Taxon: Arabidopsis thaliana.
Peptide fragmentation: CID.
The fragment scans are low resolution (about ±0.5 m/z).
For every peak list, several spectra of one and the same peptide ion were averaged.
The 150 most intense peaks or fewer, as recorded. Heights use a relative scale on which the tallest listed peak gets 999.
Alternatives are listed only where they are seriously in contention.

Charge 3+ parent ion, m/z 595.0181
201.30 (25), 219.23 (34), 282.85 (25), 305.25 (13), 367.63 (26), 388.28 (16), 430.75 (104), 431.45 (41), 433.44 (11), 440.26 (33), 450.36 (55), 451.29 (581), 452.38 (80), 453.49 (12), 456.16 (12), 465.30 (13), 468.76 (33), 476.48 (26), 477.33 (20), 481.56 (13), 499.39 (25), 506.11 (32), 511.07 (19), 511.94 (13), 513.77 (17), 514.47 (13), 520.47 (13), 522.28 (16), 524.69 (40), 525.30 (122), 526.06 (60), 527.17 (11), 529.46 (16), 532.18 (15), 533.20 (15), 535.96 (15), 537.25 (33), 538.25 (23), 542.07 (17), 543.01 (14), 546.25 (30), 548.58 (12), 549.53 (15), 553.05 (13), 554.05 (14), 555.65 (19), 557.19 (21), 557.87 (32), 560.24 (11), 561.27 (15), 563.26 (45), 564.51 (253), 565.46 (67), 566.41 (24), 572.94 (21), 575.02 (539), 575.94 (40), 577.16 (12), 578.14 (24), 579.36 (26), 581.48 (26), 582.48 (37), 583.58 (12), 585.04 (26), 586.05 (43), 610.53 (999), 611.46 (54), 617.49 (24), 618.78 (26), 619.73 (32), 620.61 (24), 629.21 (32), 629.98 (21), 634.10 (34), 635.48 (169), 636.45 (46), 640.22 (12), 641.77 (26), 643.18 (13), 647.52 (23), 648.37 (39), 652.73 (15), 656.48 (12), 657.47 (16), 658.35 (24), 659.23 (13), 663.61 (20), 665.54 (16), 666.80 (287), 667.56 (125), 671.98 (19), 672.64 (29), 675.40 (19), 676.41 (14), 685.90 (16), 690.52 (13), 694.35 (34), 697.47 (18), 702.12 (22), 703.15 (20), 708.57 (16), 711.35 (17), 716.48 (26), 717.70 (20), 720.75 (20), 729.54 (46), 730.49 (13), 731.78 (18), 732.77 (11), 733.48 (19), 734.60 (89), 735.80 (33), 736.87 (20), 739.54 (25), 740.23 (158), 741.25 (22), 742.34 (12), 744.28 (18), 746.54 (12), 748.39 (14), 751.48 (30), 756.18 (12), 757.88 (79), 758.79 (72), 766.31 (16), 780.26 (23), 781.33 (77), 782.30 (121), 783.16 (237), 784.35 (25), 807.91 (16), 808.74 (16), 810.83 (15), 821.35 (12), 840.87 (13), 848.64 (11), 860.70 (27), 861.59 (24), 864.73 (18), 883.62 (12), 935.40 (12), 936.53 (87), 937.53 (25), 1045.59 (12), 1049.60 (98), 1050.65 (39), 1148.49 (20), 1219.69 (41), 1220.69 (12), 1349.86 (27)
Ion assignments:
- 451.29: y1+
- 452.38: y1+ iso1
- 468.76: b5++
- 525.30: b6++
- 564.51: y2+
- 565.46: y2+ iso1
- 575.02: b7++
- 610.53: b8++
- 617.49: y3-H2O+
- 635.48: y3+
- 636.45: y3+ iso1
- 666.80: b9++
- 734.60: y4+
- 735.80: y4+ iso1
- 936.53: b5+
- 937.53: b5+ iso1
- 1049.60: b6+
- 1050.65: b6+ iso1
- 1219.69: b8+
- 1220.69: b8+ iso1
Ranking:
1. (itraq8)-C(cam)GWLDIVALK(itraq8) [0.99]
Molecular formula: C68[13C]14H135N19[15N]2O20S; Theoretical neutral mass: 1782.0323 Da; Matched intensity: 50%; Protein match: Adenylosuccinate synthetase, chloroplastic (PURA, Q96529); Protein's organism: Arabidopsis thaliana; Residues whose order the peaks leave open: C1-D5